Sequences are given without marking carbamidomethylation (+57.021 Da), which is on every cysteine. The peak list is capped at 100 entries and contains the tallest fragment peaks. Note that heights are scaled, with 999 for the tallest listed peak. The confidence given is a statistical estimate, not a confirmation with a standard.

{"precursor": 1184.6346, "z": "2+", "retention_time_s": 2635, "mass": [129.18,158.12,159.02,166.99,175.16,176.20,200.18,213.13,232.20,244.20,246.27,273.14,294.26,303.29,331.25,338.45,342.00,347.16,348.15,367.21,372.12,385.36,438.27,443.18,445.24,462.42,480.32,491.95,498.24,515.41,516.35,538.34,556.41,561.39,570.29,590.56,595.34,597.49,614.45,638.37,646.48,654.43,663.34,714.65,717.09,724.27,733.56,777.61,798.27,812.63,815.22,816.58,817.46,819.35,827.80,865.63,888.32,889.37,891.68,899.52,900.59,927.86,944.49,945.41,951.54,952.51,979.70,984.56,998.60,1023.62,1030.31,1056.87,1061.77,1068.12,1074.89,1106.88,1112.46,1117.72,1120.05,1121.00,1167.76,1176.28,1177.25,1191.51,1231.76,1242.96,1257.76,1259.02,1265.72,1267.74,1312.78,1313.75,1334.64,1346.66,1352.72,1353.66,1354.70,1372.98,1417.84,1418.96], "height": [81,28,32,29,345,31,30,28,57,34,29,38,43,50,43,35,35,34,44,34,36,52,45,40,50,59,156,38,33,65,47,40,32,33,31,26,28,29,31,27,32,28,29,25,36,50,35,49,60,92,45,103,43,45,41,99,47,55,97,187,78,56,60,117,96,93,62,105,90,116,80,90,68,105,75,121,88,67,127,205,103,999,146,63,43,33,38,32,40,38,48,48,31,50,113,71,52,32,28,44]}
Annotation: 175.16 = y1, 303.29 = y2, 515.41 = y4, 899.52 = y8, 945.41 = y17++, 1120.05 = y20++, 480.32 = b4, 1112.46 = b10, 158.12 = y1-NH3, 385.36 = y3-NH3, 159.02 = a2, 646.48 = a6, 900.59 = y8 isotope
Putative peptide: EGHRPPVPIEEVEPASEIVKR
Confidence: good, 90%
Other candidates: none found
Modifications: none | Matched intensity: 19% | Cleavages seen: 7 of 20 | Measured neutral mass: 2367.255 Da | Stretches of unproven order: G2-R4, P5-E10, E11-E13, P14-E17, I18-V19

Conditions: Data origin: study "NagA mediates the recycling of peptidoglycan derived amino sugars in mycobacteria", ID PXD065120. Taxonomy: Mycolicibacterium smegmatis. Sample conditions: material: whole cells; medium: Middlebrook 7H9; time: mid-exponential phase (OD600 0.8); genotype: wild type. Proteins were digested with trypsin. The experiment used Orbitrap Fusion as its mass spectrometer. Fragment m/z values are accurate only to about 0.5.